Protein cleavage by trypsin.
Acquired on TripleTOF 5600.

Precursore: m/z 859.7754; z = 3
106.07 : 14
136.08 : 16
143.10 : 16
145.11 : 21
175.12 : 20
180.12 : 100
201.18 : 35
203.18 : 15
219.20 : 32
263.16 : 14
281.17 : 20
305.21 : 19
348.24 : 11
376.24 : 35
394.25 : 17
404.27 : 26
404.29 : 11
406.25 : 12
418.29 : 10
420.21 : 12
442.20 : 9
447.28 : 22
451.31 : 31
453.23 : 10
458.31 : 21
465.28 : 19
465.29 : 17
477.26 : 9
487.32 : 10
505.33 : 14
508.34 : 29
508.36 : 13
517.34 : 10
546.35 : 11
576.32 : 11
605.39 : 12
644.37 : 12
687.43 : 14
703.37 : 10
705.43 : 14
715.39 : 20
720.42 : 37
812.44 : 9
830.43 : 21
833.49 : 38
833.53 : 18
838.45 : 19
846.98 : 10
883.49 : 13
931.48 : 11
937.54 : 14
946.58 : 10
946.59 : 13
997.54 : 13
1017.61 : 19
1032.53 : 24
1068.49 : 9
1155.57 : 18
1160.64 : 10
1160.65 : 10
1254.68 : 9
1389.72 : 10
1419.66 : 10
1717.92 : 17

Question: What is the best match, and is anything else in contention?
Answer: [iTRAQ8plex]-VTVTQLAAAGNSGATTN[Deamidated]AADVALR
Estimated confidence: confident

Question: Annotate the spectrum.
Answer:
- 175.12: y1
- 180.12: y3^2
- 305.21: whole tag
- 404.29: b1
- 458.31: y4
- 487.32: b2-H2O
- 505.33: b2
- 644.37: y6
- 687.43: b4-H2O
- 705.43: b4
- 715.39: y7
- 812.44: y8-H2O
- 830.43: y8
- 833.49: b5
- 931.48: y9
- 946.59: b6
- 1017.61: b7
- 1032.53: y10